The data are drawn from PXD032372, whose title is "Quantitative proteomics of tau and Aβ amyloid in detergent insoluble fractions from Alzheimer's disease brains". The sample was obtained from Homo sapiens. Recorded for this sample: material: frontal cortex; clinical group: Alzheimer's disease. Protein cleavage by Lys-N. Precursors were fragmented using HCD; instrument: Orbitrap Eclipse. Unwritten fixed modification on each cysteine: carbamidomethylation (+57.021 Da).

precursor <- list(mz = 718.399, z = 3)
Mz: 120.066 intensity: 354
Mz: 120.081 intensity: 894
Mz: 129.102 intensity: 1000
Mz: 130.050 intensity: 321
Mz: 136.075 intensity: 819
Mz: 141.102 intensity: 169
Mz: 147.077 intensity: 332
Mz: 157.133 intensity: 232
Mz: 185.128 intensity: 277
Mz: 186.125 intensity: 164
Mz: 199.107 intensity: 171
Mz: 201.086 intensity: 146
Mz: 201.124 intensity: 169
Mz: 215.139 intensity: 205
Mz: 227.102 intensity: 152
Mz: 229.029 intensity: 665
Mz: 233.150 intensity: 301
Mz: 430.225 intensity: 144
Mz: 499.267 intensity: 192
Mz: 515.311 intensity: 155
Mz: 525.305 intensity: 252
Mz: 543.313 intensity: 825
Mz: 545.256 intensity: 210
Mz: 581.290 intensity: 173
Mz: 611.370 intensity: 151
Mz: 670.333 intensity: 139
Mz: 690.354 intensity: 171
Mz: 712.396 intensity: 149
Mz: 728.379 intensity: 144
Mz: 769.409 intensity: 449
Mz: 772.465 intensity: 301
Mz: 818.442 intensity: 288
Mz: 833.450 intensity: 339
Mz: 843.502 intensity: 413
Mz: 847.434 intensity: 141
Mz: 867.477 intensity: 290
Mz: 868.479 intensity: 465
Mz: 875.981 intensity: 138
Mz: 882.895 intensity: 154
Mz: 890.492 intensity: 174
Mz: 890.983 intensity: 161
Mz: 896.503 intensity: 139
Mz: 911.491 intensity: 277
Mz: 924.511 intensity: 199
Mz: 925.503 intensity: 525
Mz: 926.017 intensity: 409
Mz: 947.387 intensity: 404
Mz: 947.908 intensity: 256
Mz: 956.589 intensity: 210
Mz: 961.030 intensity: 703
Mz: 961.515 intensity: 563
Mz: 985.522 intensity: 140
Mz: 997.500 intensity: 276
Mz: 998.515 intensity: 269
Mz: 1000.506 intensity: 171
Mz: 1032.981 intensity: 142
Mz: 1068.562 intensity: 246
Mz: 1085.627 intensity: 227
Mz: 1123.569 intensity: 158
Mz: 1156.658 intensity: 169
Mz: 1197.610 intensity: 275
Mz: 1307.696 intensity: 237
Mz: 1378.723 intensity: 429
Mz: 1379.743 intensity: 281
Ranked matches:
1. KAETLPEVEAELAQRIAALT (confidence 99%)
Mods: none
Formula: C94H161N25O32
Bonds covered: 13 of 19
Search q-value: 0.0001
Neutral mass: 2152.175 Da
Explained peaks: 120.066 -> y1 | 233.150 -> y2 | 772.465 -> y7 | 843.502 -> y8 | 956.589 -> y9 | 1085.627 -> y10 | 1156.658 -> y11 | 430.225 -> b4 | 543.313 -> b5 | 769.409 -> b7 | 868.479 -> b8 | 499.267 -> b9 2+ | 1068.562 -> b10 | 1197.610 -> b11 | 833.450 -> b15 2+ | 925.503 -> b17 2+ | 961.030 -> b18 2+ | 215.139 -> y2-H2O | 525.305 -> b5-H2O | 712.396 -> parent-H2O 3+